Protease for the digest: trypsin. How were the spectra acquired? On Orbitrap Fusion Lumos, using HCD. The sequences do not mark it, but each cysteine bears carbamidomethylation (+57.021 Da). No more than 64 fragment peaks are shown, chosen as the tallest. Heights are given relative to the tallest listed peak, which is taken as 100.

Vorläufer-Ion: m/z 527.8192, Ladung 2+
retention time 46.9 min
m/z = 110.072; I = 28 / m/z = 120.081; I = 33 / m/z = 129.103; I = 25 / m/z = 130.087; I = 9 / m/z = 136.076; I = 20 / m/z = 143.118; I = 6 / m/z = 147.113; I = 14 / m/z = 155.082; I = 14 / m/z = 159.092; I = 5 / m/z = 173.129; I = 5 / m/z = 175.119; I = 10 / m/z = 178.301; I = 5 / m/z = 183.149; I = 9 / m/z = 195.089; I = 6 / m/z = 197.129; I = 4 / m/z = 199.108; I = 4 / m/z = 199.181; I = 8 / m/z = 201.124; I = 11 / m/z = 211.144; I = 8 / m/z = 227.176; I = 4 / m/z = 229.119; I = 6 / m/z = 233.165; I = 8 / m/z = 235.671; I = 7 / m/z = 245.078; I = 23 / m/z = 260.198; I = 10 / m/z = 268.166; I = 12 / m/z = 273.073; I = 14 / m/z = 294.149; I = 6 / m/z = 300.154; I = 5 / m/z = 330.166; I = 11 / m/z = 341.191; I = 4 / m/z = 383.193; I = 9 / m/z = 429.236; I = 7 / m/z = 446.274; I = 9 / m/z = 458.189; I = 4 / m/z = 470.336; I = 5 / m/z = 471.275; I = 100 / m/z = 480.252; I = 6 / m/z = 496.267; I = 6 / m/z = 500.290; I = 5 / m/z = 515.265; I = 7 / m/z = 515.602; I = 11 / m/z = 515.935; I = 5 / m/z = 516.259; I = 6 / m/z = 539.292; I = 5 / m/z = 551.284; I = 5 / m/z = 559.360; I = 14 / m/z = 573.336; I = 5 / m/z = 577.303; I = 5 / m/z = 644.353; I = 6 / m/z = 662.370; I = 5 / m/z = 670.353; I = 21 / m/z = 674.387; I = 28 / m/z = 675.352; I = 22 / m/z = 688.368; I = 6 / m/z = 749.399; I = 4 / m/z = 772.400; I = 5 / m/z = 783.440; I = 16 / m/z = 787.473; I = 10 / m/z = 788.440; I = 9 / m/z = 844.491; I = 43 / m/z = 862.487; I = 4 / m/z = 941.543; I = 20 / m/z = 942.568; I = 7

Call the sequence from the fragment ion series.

The precursor ion at m/z 527.8192 carries charge 2+, so its neutral mass is 1053.624 Da.

y series, read from the C-terminus, starting from water plus a proton (19.018):
y1 175.119: +156.101 = R
y? 446.274: +271.155 = a gap, left open
y? 559.360: +113.086 = L/I
y? 674.387: +115.027 = D
y? 787.473: +113.086 = L/I
y? 844.491: +57.018 = G
y? 941.543: +97.052 = P
Subtracting the last y ion from MH+: 113.09 = L/I

Series: b; read from: N-terminus; start: a proton (1.007):
b2 211.144: +210.137 = a mass that would fit L/I + P
b3 268.166: +57.022 = G

Result: LPGLDL<gap 271.155>R, incomplete where a mass is shown. Each L may be isoleucine.

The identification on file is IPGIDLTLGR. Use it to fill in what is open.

TLG weighs 271.153, for the gap of 271.155.
The peptide's calculated mass is 1053.618 Da.

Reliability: 0.99
What each peak is:
471.275: y9++
844.491: y8+
674.387: y6+
941.543: y9+
559.360: y5+
268.166: b3+
330.166: int(DLT)
787.473: y7+
175.119: y1+
446.274: y4+
183.149: a2+
383.193: int(PGID)
211.144: b2+